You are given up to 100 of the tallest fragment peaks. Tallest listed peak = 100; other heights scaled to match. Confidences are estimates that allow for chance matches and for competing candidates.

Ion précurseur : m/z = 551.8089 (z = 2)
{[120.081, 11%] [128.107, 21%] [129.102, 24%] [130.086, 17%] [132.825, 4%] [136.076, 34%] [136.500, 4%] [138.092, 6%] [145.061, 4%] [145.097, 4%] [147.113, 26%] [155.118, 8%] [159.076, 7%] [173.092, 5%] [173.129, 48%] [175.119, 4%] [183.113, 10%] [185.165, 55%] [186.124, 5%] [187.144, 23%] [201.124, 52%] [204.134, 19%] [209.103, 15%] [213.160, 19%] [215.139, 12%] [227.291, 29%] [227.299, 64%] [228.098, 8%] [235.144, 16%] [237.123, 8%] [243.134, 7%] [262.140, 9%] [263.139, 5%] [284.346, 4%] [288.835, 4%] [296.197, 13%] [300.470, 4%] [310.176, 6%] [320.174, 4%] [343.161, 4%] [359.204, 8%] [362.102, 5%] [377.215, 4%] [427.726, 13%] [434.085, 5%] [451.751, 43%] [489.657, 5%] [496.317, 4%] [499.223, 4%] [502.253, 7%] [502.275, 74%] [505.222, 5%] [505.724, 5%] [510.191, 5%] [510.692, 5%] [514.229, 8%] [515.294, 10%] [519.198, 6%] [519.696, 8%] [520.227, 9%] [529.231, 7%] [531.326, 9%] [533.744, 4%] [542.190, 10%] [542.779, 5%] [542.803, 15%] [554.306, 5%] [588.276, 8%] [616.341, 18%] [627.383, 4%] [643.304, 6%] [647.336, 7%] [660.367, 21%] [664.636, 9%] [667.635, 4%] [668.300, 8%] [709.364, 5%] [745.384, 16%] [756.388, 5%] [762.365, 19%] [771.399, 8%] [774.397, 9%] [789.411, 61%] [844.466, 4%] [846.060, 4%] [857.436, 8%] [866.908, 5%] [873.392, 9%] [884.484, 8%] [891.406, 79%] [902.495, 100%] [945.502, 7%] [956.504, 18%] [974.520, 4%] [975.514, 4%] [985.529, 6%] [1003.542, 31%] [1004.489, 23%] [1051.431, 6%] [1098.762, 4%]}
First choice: VTLEERLDK - 99%
Elemental formula: C47H83N13O17
Precursor error: +0.2 ppm
Share of listed intensity explained: 41%
Peak identities:
y1	147.11
y2	262.14
y4	531.33
y5	660.37
y6	789.41
y7	902.50
y7 2+	451.75
y8	1003.54
y8 2+	502.28
b2	201.12
b8	956.50
y1-H2O	129.10
y1-NH3	130.09
y6-H2O	771.40
y7-H2O	884.48
y8-H2O	985.53
b2-H2O	183.11
b3-H2O	296.20
a2	173.13
parent-H2O 2+	542.80
Likely also present: VLEDNSALDK, charge 2, m/z 552.28; its peaks: b2 213.16, y6 647.34, y7 762.37, y8 891.41, y9 1004.49

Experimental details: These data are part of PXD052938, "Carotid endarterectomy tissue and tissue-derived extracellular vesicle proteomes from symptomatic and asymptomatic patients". The biological source of the sample is Homo sapiens. The enzyme used for digestion was trypsin. Mass spectrometer: Orbitrap Exploris 480. Fragmentation method: HCD.